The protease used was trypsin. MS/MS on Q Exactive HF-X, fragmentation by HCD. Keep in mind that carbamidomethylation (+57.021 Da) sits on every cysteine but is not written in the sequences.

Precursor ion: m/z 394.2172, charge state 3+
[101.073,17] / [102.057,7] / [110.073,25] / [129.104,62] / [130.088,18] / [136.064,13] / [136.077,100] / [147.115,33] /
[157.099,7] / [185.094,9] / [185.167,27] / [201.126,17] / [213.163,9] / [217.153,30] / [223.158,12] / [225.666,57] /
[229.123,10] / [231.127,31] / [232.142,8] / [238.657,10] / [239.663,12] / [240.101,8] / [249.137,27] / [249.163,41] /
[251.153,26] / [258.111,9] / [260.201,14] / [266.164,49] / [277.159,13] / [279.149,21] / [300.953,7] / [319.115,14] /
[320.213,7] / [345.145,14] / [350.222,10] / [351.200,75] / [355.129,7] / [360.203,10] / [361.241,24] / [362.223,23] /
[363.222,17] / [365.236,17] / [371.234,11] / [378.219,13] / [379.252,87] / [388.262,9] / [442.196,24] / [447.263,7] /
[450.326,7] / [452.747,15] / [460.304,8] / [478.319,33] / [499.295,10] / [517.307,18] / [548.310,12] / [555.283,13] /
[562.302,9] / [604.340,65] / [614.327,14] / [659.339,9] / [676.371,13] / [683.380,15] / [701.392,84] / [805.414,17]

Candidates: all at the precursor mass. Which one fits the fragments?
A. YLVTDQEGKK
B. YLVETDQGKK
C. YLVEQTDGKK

YLVEQTDGKK, labeled C. Matched b and y ions by option: 4 for A, 5 for B and 7 for C.

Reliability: 99%
Ions assigned: 147.12 = y1, 447.26 = y4, 548.31 = y5, 676.37 = y6, 805.41 = y7, 452.75 = y8(2+), 277.16 = b2, 129.10 = y1-18, 130.09 = y1-17, 659.34 = y6-17, 249.16 = a2, 101.07 = Imm-Q, 102.06 = Imm-E, 136.08 = Imm-Y
Apparently also in the isolation window: KHIVPSEQLK, 3+, precursor 393.57. Ions: 260.20 = y2, 266.16 = b2, 379.25 = b3, 388.26 = y3, 478.32 = b4, 517.31 = y4, 604.34 = y5, 701.39 = y6